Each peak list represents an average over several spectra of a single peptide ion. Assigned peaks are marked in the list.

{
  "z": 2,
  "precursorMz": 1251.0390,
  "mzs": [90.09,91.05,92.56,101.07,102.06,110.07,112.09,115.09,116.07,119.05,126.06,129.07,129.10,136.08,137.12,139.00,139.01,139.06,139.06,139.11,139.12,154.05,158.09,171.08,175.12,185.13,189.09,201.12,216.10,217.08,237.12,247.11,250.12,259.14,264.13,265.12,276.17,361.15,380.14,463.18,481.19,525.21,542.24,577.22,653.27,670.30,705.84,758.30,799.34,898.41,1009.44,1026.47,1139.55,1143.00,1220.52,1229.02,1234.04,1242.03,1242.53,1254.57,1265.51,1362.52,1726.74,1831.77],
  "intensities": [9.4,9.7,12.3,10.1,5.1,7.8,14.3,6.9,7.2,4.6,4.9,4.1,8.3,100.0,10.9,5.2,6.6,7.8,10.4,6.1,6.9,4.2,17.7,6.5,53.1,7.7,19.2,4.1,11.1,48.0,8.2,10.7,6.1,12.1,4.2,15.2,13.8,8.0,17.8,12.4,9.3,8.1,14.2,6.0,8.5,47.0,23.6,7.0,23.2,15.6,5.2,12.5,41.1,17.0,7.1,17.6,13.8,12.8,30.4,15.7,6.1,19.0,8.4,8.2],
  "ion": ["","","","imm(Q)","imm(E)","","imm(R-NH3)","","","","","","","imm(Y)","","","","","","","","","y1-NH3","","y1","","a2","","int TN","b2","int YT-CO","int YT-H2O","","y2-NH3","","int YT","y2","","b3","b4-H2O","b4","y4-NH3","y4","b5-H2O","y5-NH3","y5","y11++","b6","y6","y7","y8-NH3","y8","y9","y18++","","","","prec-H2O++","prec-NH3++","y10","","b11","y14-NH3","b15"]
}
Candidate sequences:
* SEYTNYTCERDLQVEQYCTR (confidence 0.99)
Explained intensity: 77%
Cleavages seen: 14 of 19

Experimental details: Species: Escherichia coli. Fragmentation was carried out by HCD.